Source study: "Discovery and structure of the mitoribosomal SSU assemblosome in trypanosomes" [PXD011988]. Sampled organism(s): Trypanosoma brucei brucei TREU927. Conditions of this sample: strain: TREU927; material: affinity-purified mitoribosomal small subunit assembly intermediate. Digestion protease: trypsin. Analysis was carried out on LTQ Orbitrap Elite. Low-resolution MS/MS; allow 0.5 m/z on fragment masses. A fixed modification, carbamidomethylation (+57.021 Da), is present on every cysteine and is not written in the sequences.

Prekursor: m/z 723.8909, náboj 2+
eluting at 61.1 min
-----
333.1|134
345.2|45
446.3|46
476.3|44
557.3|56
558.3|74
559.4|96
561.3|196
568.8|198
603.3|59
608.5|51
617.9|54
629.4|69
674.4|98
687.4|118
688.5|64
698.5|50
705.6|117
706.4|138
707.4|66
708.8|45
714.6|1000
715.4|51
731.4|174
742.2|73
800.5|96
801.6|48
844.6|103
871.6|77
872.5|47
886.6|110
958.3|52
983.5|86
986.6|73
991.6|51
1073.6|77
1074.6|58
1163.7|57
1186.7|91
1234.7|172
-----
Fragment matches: y4 (561.3), y5 +I (674.4), y6 +G (731.4), y7 +L (844.6), y8 +F (991.6), y10 +GD (1163.7), y11 +A (1234.7), y11^2 (617.9), b6 (603.3), b9 +LGI (886.6), b11 +NW (1186.7), b7-18 (698.5), b10-17 (983.5), precursor-18^2 (714.6)
Proposed peptides: {"VIAGDFLGINWNK": 0.99}
Elemental formula: C68H103N17O18
Mass error: +0.4 ppm
Intensity explained: 53%
Bonds covered: 8 of 12
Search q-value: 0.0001
Order not fixed by the main ion series: V1-I2, G4-D5, N10-W11, N12-K13